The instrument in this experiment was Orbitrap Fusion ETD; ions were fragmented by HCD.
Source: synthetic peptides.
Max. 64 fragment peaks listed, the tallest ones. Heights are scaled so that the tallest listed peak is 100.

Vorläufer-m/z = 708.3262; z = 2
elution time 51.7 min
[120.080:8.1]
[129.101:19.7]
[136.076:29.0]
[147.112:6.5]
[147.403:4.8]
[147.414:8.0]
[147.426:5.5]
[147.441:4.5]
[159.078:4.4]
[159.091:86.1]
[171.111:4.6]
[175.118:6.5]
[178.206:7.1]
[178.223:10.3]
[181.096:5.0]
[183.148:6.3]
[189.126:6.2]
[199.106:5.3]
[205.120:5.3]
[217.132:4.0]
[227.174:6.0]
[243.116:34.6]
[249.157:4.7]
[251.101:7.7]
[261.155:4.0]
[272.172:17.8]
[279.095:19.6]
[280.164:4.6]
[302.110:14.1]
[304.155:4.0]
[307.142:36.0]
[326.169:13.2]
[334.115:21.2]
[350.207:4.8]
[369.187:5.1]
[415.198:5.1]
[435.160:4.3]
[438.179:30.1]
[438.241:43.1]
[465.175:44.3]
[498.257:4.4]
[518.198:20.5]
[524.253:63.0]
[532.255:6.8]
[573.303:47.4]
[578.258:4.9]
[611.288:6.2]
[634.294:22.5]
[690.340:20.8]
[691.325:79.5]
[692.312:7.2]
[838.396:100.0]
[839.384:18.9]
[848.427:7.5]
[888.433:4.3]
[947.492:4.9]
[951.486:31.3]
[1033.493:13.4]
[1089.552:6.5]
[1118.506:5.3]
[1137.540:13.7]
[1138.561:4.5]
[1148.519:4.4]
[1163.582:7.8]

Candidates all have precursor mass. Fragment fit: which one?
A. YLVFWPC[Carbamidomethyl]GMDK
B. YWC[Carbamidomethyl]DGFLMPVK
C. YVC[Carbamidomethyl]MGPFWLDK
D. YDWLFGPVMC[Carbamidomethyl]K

Chosen: D (YDWLFGPVMC[Carbamidomethyl]K).

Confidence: 99%
Marked peaks: 838.396: y7, 159.091: W immonium, 691.325: y6, 465.175: b3, 307.142: y2, 951.486: y8, 438.179: y3, 136.076: Y immonium, 634.294: y5, 129.101: y1-H2O, 279.095: b2, 302.110: int DW, 1137.540: y9, 120.080: F immonium, 251.101: a2, 147.112: y1, 415.198: int DWL, 578.258: b4, 1138.561: y9 13C, 261.155: int LF